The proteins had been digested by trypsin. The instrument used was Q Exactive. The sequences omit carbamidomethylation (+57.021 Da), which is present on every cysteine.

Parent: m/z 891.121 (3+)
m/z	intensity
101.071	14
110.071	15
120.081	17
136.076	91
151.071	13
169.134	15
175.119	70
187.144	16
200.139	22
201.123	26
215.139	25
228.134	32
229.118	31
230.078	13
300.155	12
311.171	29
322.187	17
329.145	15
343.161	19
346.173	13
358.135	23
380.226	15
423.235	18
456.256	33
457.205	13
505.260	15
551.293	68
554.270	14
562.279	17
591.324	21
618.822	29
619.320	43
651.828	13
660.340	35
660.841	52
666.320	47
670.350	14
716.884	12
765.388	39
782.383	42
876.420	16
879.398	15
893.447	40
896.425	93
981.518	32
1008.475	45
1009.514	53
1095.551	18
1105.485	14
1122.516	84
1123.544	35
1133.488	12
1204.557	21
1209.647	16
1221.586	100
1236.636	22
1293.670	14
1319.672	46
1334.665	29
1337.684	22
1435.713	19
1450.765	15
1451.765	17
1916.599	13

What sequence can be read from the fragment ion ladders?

A precursor at m/z 891.121 with charge 3+ means a neutral mass of 2670.341 Da.

The y ladder begins at 19.018 (water plus a proton) and is read from the C-terminus:
y1 175.119: +156.101 = R
y2 322.187: +147.068 = F
y3 423.235: +101.048 = T
y4 551.293: +128.058 = Q
y5 666.320: +115.027 = D
y6 765.388: +99.068 = V
y7 893.447: +128.059 = Q
y8 1008.475: +115.028 = D
y9 1122.516: +114.041 = N
y10 1221.586: +99.070 = V
y11 1334.665: +113.079 = L/I
y12 1435.713: +101.048 = T
Last y ion to whole peptide (MH+): 1235.64 = a gap that this step does not resolve

b ions, from the N-terminus, starting at a proton (1.007):
b? 456.256: +455.249 = a gap that this step does not resolve
b? 619.320: +163.064 = Y
b? 782.383: +163.063 = Y
b? 896.425: +114.042 = N
b? 1009.514: +113.089 = L/I
b? 1123.544: +114.030 = N
b? 1236.636: +113.092 = L/I
b? 1337.684: +101.048 = T
b? 1450.765: +113.081 = L/I

What the steps support is (455.249 Da)YYNLNLTLVNDQVDQTFR; they leave the rest open. L = Leu or Ile.

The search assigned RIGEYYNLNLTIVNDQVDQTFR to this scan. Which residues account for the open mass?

RIGE weighs 455.249, for the gap of 455.249.
The peptide's calculated mass is 2670.340 Da.

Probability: 99%
What each peak is:
  101.071 imm Q
  120.081 imm F
  136.076 imm Y
  175.119 y(1)
  187.144 internal-LT-CO
  200.139 internal-NL-CO
  215.139 internal-LT
  228.134 internal-NL
  230.078 internal-ND
  300.155 internal-IGE
  322.187 y(2)
  329.145 internal-VND
  343.161 internal-DQV
  358.135 internal-NDQ
  423.235 y(3)
  456.256 b(4)
  457.205 internal-VNDQ
  505.260 b(8) 2+
  551.293 y(4)
  562.279 b(9) 2+
  591.324 a(5)
  618.822 b(10) 2+
  619.320 b(5)
  660.340 b(11)-H2O 2+
  660.841 b(11)-H2O 2+ iso1
  666.320 y(5)
  716.884 b(12)-H2O 2+
  765.388 y(6)
  782.383 b(6)
  876.420 y(7)-NH3
  879.398 b(7)-NH3
  893.447 y(7)
  896.425 b(7)
  981.518 a(8)
  1008.475 y(8)
  1009.514 b(8)
  1095.551 a(9)
  1105.485 y(9)-NH3
  1122.516 y(9)
  1123.544 b(9)
  1204.557 y(10)-NH3
  1221.586 y(10)
  1236.636 b(10)
  1319.672 b(11)-H2O
  1334.665 y(11)
  1337.684 b(11)
  1435.713 y(12)
  1450.765 b(12)
  1451.765 b(12) iso1